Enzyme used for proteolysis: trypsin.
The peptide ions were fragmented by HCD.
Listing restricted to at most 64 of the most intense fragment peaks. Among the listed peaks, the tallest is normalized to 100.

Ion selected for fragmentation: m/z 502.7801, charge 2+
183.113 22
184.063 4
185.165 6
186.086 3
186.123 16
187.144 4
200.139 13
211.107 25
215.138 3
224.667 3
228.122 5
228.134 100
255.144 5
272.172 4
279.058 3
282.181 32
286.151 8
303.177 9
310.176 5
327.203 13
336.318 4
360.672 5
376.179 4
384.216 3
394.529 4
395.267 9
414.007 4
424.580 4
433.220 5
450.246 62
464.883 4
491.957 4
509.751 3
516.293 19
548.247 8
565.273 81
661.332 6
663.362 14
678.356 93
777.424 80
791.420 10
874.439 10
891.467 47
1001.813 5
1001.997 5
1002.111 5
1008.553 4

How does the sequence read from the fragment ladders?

The precursor is at m/z 502.7801, its charge is 2+, and its neutral mass is 1003.546 Da.

y ions read from the C-terminal end; the starting point is water plus a proton (19.018):
y2 303.177: +284.159 = a mass that would fit Q + R
y3 450.246: +147.069 = F
y4 565.273: +115.027 = D
y5 678.356: +113.083 = L/I
y6 777.424: +99.068 = V
y7 891.467: +114.043 = N
Going from the last y ion to the whole peptide (MH+): 113.09 = L/I

With a proton (1.007) as the starting point, the b ladder from the N-terminus reads:
b2 228.134: +227.127 = a mass that would fit A + R, or L/I + N, or Q + V
b3 327.203: +99.069 = V

Partial sequence: LNVLDF<gap 284.159>. Any L could be I.

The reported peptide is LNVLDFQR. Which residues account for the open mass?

The gap of 284.159 is QR, calculated 284.160.
Its calculated mass is 1003.545 Da, and the precursor gives 1003.546.

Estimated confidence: 0.99
Explained peaks:
a2 200.14
b2-NH3 211.11
b2 228.13
y2-NH3 286.15
y2 303.18
b3-NH3 310.18
b3 327.20
y3-NH3 433.22
y3 450.25
y4-NH3 548.25
y4 565.27
y5-NH3 661.33
y5 678.36
y6 777.42
y7-NH3 874.44
y7 891.47